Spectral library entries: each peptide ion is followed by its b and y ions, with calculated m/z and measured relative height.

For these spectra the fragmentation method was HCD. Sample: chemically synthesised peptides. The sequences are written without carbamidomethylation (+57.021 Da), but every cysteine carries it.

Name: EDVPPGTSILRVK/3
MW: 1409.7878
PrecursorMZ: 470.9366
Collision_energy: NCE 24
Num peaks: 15
147.113 2 y1
245.077 7 b2
344.145 1 b3
408.769 1 y7++
437.279 1 y8++
485.806 21 y9++
515.366 1 y4
534.332 100 y10++
583.866 4 y11++
628.450 1 y5
641.380 1 y12++
715.482 1 y6
816.530 1 y7
873.552 1 y8
970.604 2 y9

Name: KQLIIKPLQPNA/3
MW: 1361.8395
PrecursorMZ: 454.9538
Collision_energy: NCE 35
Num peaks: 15
204.098 24 y2
257.161 21 b2
301.151 58 y3
362.758 1 b6++
370.245 69 b3
411.284 17 b7++
467.826 47 b8++
483.329 73 b4
531.855 13 b9++
580.382 18 b10++
596.413 100 b5
724.508 15 b6
767.441 1 y7
821.561 6 b7
1062.703 3 b9

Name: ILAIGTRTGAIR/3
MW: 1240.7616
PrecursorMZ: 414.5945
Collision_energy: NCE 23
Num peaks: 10
175.119 1 y1
227.175 11 b2
298.213 3 b3
387.733 1 y7++
411.297 1 b4
416.243 9 y8++
472.785 12 y9++
508.304 100 y10++
517.309 1 y5
564.846 29 y11++

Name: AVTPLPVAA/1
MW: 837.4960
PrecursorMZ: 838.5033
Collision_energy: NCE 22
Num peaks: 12
161.092 1 y2
171.113 1 b2
272.160 3 b3
357.213 75 y4
369.213 1 b4
470.297 1 y5
482.297 19 b5
567.350 100 y6
579.350 4 b6
668.398 19 y7
678.419 29 b7
749.456 28 b8

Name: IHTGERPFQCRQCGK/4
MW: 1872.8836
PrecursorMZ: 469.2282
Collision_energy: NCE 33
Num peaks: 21
147.113 9 y1
204.134 6 y2
251.150 40 b2
352.198 2 b3
364.165 5 y3
394.183 2 y9+++
404.681 2 y6++
446.217 4 y10+++
492.223 2 y4
508.238 18 y12+++
541.921 100 y13+++
542.245 82 y8++
576.600 8 b14+++
587.607 28 y14+++
590.771 15 y9++
648.325 2 y5
668.822 4 y10++
733.343 2 y11++
761.854 20 y12++
808.355 3 y6
812.378 20 y13++

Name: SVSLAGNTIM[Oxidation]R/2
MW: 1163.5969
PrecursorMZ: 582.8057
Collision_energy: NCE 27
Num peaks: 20
175.119 6 y1
187.108 43 b2
274.140 31 b3
322.154 6 y2
325.668 1 y5++
387.224 9 b4
389.697 9 y7++
435.238 7 y3
446.239 7 y8++
458.261 9 b5
489.755 18 y9++
515.282 1 b6
536.286 10 y4
539.290 1 y10++
650.329 13 y5
707.350 100 y6
730.373 1 b8
778.388 100 y7
891.472 19 y8
978.504 66 y9

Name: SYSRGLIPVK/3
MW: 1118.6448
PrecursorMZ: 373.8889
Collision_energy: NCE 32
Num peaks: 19
147.113 100 y1
172.121 14 y3++
228.663 1 y4++
246.181 31 y2
247.622 1 b4++
251.103 7 b2
276.132 1 b5++
332.674 1 b6++
338.135 1 b3
343.234 78 y3
391.766 1 y7++
435.282 41 y8++
456.318 6 y4
494.236 5 b4
516.814 9 y9++
551.257 14 b5
626.424 2 y6
664.341 40 b6
777.425 8 b7

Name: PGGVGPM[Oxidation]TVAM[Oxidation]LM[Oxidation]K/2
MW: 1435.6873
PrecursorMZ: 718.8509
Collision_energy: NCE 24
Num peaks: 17
147.113 41 y1
155.081 37 b2
212.103 41 b3
294.148 23 y2
311.171 100 b4
368.193 46 b5
407.232 16 y3
535.258 14 y9++
563.769 30 y10++
613.303 21 y11++
625.305 48 y5
641.814 28 y12++
670.325 27 y13++
812.397 21 b9
883.434 12 b10
1069.509 29 y9
1126.531 59 y10

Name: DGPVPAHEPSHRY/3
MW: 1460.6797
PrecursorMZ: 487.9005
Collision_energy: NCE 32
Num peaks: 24
173.056 5 b2
182.081 1 y1
238.124 1 y3++
270.108 12 b3
281.640 1 y4++
330.167 5 y5++
338.182 1 y2
369.177 1 b4
394.688 1 y6++
463.217 30 y7++
466.230 3 b5
475.241 2 y3
498.736 10 y8++
547.262 100 y9++
562.273 2 y4
596.797 10 y10++
645.323 3 y11++
659.326 41 y5
673.834 1 y12++
674.326 1 b7
788.369 10 y6
925.427 3 y7
996.465 2 y8
1093.517 2 y9